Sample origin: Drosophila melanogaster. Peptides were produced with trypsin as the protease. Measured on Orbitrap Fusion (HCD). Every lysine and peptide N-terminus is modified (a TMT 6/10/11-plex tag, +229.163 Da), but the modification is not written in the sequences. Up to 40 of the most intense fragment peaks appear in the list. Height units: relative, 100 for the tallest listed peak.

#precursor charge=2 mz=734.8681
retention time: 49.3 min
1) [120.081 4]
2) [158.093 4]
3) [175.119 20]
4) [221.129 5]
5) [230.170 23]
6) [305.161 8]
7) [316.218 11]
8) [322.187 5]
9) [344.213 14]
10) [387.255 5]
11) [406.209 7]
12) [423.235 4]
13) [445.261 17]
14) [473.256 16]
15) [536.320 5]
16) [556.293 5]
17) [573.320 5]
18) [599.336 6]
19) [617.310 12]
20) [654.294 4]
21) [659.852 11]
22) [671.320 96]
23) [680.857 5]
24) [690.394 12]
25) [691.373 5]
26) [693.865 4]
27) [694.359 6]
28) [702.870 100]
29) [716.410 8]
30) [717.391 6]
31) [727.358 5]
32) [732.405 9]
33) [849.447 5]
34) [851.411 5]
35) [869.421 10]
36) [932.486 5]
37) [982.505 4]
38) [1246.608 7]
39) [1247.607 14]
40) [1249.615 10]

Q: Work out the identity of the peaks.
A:
- 175.12: y1
- 322.19: y2
- 423.24: y3
- 536.32: y4
- 849.45: y7
- 344.21: b1
- 473.26: b2
- 158.09: y1-NH3
- 305.16: y2-NH3
- 406.21: y3-NH3
- 716.41: y6-H2O
- 717.39: y6-NH3
- 932.49: y8-CH4SO
- 556.29: b3-CH4SO
- 671.32: b4-CH4SO
- 869.42: b6-CH4SO
- 982.51: b7-CH4SO
- 316.22: a1
- 445.26: a2
- 702.87: precursor-CH4SO 2+
- 120.08: immonium F
- 230.17: tag ion

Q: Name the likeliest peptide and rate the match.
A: NEM(ox)DPTLTFR
Confidence: almost certain